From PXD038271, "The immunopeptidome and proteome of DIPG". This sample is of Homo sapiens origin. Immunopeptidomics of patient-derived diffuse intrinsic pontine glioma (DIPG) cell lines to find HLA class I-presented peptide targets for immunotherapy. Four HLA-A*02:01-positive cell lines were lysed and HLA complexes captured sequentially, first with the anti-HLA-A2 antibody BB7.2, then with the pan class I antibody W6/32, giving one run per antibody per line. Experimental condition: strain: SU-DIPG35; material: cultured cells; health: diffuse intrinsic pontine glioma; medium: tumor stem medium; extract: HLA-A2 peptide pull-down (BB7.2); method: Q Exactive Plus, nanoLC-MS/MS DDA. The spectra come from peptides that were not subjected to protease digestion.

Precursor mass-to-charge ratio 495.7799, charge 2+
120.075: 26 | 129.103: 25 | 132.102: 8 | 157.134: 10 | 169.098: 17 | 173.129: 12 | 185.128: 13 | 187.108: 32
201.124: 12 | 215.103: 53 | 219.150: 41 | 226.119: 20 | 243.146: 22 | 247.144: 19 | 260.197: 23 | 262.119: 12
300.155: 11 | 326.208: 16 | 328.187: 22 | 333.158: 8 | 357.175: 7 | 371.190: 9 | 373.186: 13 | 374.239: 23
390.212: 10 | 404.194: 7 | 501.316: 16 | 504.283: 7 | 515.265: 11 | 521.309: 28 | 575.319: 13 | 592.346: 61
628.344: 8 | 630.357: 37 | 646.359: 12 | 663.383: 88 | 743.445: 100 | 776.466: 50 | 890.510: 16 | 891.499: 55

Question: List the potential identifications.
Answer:
* VDIAAFNKI - secure, 99%

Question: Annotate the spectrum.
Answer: y1 (132.102), internal-IA-CO (157.134), internal-IA (185.128), a2 (187.108), b2 (215.103), internal-NK (243.146), y2 (260.197), internal-FN (262.119), internal-DIA (300.155), b3 (328.187), internal-AFN (333.158), internal-DIAA (371.190), y3 (374.239), internal-FNK (390.212), internal-AAFN (404.194), y4-NH3 (504.283), y4 (521.309), y5-NH3 (575.319), y5 (592.346), y6-NH3 (646.359), y6 (663.383), y7 (776.466), y8 (891.499)

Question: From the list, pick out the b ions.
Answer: b2 and b3.

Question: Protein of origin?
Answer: Elongation factor 1-delta (EEF1D, P29692), residues 273 to 281.

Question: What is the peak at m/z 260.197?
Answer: m/z 260.197 is y2: the last 2 residues (KI), charge 1+.

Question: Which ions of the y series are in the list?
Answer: y1, y2, y3, y4, y5, y6, y7 and y8.